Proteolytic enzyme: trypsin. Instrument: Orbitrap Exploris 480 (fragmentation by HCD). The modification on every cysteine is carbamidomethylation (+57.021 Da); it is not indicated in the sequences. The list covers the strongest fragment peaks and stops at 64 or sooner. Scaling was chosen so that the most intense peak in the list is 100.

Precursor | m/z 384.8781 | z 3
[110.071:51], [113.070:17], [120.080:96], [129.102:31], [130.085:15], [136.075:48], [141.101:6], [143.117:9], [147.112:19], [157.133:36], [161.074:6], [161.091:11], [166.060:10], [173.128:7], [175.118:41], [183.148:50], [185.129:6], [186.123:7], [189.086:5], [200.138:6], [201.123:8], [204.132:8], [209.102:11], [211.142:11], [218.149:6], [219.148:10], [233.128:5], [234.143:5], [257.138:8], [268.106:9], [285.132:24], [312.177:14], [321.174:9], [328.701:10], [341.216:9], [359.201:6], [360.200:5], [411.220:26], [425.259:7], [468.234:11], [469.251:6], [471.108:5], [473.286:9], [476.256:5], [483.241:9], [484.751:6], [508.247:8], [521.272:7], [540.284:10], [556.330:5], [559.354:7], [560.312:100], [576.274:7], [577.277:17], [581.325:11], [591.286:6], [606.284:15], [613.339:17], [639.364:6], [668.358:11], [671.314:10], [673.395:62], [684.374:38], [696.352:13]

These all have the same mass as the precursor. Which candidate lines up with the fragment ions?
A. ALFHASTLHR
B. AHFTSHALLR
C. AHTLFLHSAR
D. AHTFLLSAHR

Best fit: A
Count the b and y ions that match: 10 for A, 2 for B, 2 for C and 3 for D.

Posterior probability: 99%
Fragment ions:
120.08,F immonium
110.07,H immonium
175.12,y1
684.37,y6
157.13,a2
411.22,y7++
613.34,y5
312.18,y2
540.28,b5
425.26,y3
484.75,y8++
185.13,b2
469.25,b4